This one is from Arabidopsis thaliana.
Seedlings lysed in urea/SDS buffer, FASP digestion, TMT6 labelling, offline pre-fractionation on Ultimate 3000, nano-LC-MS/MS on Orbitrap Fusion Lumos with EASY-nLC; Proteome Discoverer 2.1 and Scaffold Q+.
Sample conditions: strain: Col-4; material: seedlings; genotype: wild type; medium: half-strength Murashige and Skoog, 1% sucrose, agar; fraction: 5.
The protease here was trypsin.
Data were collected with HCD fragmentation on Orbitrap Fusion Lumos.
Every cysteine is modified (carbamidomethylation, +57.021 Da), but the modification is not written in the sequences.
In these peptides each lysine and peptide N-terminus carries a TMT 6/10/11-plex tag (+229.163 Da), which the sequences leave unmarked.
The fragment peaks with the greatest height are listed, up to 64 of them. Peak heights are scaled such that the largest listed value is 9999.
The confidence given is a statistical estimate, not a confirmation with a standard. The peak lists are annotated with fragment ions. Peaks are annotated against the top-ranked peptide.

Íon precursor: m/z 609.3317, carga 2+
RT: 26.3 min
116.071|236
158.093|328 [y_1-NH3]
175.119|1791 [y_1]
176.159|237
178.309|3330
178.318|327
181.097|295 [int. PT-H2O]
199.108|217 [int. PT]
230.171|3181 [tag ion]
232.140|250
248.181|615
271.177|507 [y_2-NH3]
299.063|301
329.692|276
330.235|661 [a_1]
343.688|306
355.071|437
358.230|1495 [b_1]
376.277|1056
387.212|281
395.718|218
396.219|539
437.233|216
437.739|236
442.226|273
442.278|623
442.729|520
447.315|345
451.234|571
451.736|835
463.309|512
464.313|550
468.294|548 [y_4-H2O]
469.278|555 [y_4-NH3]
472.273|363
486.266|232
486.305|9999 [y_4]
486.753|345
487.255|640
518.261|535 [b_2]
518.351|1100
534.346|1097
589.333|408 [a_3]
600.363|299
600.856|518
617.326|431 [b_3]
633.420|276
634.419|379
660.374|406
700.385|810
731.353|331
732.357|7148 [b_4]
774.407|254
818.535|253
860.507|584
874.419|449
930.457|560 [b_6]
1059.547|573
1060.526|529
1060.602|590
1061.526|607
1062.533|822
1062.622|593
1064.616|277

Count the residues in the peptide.
8 residues.

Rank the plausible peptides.
QCVDPTIR
Assignment confidence: almost certain, 98%
Close rivals: none in contention

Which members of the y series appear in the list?
y1 and y4.

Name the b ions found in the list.
b1, b2, b3, b4 and b6.

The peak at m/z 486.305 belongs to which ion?
Identity of m/z 486.305: y_4 - the last 4 residues (PTIR), charge 1+.